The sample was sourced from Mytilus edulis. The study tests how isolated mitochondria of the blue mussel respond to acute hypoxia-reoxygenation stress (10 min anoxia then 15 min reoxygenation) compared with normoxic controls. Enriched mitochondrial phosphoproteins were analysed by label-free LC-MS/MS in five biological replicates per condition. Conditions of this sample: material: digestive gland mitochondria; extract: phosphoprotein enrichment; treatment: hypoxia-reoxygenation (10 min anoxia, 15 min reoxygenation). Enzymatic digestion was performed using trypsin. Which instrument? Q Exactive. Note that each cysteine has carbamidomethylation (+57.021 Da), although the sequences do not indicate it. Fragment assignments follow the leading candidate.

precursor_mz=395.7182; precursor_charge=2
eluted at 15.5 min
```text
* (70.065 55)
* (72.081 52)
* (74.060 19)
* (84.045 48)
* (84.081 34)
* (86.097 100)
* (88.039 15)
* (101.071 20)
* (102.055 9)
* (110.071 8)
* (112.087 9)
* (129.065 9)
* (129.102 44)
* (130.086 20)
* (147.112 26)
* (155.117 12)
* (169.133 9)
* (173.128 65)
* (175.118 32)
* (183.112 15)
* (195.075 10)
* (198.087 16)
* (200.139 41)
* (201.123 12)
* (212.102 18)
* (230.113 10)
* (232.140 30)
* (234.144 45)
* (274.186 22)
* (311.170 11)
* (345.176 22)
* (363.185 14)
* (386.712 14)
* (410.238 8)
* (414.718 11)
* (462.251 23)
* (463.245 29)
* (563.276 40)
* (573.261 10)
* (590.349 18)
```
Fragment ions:
- y_1 +K, 147.112
- y_2 +S, 234.144
- y_3 +E, 363.185
- y_4 +V, 462.251
- y_1-H2O, 129.102
- y_1-NH3, 130.086
- y_3-H2O, 345.176
- b_2-H2O, 198.087
- b_3-H2O, 311.170
- b_4-H2O, 410.238
- a_1, 101.071
- p-H2O++, 386.712
- immonium V, 72.081
- immonium E-H2O, 84.045
- immonium K-NH3, 84.081
- immonium L/I, 86.097
- immonium E, 102.055
Call: QSIVESK (very strong)
PTMs: none
Molecular formula: C33H59N9O13
Monoisotopic mass: 789.4232 Da
Precursor error: -1.8 ppm
Intensity explained: 50%
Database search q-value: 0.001
Source protein: protein-glutamine gamma-glutamyltransferase (MEDL_66631, A0A8S3VN96)
Residues: 751-757
Protein's organism: Mytilus edulis
Observed mass: 789.422 Da
Order not fixed by the main ion series: Q1-I3